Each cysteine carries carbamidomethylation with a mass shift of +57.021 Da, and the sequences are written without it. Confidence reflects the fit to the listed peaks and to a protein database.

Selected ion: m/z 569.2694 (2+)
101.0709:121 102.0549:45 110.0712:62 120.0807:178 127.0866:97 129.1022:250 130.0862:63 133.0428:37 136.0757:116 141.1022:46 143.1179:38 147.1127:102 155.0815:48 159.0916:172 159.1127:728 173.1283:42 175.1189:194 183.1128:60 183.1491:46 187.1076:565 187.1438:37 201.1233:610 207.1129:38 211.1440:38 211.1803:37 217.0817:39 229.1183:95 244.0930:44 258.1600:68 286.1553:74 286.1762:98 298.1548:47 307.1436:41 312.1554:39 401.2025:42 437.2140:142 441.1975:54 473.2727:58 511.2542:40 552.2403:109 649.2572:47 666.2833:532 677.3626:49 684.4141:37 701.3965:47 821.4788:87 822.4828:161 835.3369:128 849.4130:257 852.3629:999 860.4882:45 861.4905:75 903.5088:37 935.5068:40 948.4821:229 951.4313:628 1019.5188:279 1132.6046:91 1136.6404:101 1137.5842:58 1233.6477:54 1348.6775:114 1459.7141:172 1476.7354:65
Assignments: 175.1189 -> y1 +R, 437.2140 -> y3 +FD, 552.2403 -> y4 +D, 666.2833 -> y5 +N, 852.3629 -> y6 +W, 951.4313 -> y7 +V, 187.1076 -> b2 +SV, 286.1762 -> b3 +V, 649.2572 -> y5-NH3, 835.3369 -> y6-NH3, 159.1127 -> a2, 258.1600 -> int. VW-CO, 286.1553 -> int. VW, 120.0807 -> F immonium, 159.0916 -> W immonium
Putative peptide: SVVWNDFDR (0.99)
PTMs: none | Calculated monoisotopic mass: 1136.5251 Da | Bond coverage: 6 of 8 | Order taken from the database: S1-V2, F7-D8

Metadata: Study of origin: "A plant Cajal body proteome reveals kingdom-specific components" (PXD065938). Organism of origin: Nicotiana benthamiana. The sample: material: leaf nuclear fractions and isolated Cajal bodies; extract: fluorescence-activated sorted nuclei and particles, crosslink reversed; method: label-free, Orbitrap Exploris 480, top20 HCD; pooled peak list. Cleavage enzyme: trypsin. Where isotope peaks gave a fragment's charge, it was converted to its singly charged m/z.